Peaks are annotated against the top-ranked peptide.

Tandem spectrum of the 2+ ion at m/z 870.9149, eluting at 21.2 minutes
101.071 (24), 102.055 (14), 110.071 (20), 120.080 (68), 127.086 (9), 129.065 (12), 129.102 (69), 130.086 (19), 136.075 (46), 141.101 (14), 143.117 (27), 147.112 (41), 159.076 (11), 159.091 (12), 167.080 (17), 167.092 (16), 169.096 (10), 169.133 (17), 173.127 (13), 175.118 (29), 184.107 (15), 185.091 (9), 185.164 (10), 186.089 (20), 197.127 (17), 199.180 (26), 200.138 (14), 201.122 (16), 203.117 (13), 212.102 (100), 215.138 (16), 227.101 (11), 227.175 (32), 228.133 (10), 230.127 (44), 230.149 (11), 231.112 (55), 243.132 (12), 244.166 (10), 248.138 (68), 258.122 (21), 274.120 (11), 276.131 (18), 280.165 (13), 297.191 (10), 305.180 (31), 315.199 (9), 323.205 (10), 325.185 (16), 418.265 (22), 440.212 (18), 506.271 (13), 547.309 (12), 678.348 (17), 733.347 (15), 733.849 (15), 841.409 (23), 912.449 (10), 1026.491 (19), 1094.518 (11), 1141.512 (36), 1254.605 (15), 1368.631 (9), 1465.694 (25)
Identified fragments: 147.112 (y1), 305.180 (y3), 418.265 (y4), 547.309 (y5), 678.348 (y6), 841.409 (y7), 912.449 (y8), 1026.491 (y9), 1141.512 (y10), 1254.605 (y11), 1368.631 (y12), 1465.694 (y13), 733.347 (y13^2), 276.131 (b2), 129.102 (y1-H2O), 130.086 (y1-NH3), 230.149 (y2-H2O), 258.122 (b2-H2O), 101.071 (a1), 248.138 (a2), 325.185 (internal PNI), 440.212 (internal PNID), 102.055 (E immonium), 120.080 (F immonium), 136.075 (Y immonium), 733.849 (y13^2 iso1)
Candidates, best first:
1. QFPNIDNAYMELGTK (confidence 99%)
Modified residues: none | Molecular formula: C77H117N19O25S | Precursor mass error: -2.1 ppm | Explained intensity: 49% | Cleavages seen: 12 of 14 | Precursor neutral mass: 1739.815 Da

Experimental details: Enzymatic digestion was performed using trypsin. The measurements used Q Exactive HF as the mass spectrometer and HCD for fragmentation.